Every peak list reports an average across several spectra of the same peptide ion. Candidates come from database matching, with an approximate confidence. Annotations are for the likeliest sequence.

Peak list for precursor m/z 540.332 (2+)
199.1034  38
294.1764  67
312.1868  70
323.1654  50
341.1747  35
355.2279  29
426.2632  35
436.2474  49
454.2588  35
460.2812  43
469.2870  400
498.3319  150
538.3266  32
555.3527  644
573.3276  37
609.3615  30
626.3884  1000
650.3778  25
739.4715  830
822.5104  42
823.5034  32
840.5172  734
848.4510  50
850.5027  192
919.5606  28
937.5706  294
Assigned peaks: 498.3319 is y4+; 555.3527 is y5+ +G; 626.3884 is y6+ +A; 739.4715 is y7+ +L; 840.5172 is y8+ +T; 937.5706 is y9+ +P; 469.2870 is y9++; 341.1747 is b4+; 454.2588 is b5+ +L; 538.3266 is y5-NH3+; 609.3615 is y6-NH3+; 822.5104 is y8-H2O+; 919.5606 is y9-H2O+; 460.2812 is y9-H2O++; 323.1654 is b4-H2O+; 436.2474 is b5-H2O+; 426.2632 is a5+; 199.1034 is internal PT; 294.1764 is internal PTL-H2O; 312.1868 is internal PTL; 823.5034 is y8-H2O+ isotope
Matches: {"AAPTLAGPLLR": "99%"}
PTMs: none | Explained intensity: 93%

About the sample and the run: Origin (species): Zea mays. Peptide fragmentation: CID.